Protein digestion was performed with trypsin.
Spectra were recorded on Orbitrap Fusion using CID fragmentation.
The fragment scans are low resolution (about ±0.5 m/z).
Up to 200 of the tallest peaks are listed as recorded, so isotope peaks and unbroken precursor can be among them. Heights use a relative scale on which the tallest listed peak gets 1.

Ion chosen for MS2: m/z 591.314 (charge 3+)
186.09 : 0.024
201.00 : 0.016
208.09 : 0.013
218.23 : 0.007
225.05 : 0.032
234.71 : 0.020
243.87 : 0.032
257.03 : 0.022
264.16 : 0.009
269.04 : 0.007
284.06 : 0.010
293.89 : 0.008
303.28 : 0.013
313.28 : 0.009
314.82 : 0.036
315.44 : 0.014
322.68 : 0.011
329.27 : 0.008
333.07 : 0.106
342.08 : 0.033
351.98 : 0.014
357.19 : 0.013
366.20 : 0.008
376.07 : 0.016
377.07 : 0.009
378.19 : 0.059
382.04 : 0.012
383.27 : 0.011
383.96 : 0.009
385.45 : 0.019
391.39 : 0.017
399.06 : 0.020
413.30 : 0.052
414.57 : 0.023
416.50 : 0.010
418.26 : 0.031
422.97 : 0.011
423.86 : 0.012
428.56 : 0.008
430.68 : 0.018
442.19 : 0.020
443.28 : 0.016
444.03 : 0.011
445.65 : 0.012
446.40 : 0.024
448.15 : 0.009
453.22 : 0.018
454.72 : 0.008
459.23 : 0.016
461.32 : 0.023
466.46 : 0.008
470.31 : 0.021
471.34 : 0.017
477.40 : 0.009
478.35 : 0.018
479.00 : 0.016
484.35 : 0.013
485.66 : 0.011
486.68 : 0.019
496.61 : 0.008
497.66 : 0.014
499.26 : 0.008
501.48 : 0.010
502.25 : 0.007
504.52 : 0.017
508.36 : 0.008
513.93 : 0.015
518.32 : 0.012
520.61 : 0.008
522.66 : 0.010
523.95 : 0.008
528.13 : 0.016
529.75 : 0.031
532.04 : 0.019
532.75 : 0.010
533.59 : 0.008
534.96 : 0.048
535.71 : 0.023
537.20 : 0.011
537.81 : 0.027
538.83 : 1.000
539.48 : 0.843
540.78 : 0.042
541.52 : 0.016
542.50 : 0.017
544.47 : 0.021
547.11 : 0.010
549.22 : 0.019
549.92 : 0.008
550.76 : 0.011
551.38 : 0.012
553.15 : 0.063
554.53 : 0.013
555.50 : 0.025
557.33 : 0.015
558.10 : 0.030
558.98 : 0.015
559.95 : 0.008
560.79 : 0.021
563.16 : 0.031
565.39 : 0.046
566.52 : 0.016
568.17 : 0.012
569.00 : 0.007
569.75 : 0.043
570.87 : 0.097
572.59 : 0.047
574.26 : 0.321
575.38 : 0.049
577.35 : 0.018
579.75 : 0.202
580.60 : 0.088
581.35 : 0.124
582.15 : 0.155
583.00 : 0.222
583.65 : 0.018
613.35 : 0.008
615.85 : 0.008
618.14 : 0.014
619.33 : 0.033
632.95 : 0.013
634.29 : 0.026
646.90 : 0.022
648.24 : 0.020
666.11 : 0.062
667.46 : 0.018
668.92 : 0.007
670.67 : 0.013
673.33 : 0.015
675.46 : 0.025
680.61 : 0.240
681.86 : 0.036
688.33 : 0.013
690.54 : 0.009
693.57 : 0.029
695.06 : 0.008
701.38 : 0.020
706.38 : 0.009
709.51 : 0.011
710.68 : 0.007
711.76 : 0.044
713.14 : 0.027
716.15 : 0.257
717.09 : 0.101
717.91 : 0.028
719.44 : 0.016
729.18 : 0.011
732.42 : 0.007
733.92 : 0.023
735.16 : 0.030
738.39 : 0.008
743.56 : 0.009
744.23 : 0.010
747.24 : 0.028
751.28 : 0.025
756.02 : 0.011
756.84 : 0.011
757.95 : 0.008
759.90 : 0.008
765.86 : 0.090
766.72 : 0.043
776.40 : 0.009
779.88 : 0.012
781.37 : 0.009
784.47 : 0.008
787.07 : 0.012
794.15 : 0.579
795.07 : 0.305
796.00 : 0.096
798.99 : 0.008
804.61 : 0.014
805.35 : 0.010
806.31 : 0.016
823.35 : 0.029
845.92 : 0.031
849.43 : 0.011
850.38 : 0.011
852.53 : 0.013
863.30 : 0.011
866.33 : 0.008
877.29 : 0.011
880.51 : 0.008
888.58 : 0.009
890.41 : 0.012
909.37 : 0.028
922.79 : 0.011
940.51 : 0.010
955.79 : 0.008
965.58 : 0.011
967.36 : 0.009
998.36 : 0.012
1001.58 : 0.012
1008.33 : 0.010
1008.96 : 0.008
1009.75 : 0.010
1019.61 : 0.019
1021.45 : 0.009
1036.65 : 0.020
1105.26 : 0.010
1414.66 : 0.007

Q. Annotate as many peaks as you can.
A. 579.75 y4, 680.61 y13++, 716.15 y14++, 794.15 y16++, 539.48 b13++, 765.86 b8 or y15++, 580.60 y4 iso1

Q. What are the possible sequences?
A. GKGVAPVRGGAAGDLMC(+57.02)R
Probability correct: 98%
Lower-ranked matches: none close

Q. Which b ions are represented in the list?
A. b13.

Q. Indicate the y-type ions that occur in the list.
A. y4, y13, y14 and y16.

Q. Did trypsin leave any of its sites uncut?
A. 2, namely after K2 and R8.

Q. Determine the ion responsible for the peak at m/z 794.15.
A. The ion observed at m/z 794.15 is y16++. It represents the last 16 residues (GVAPVRGGAAGDLMCR), charge 2+.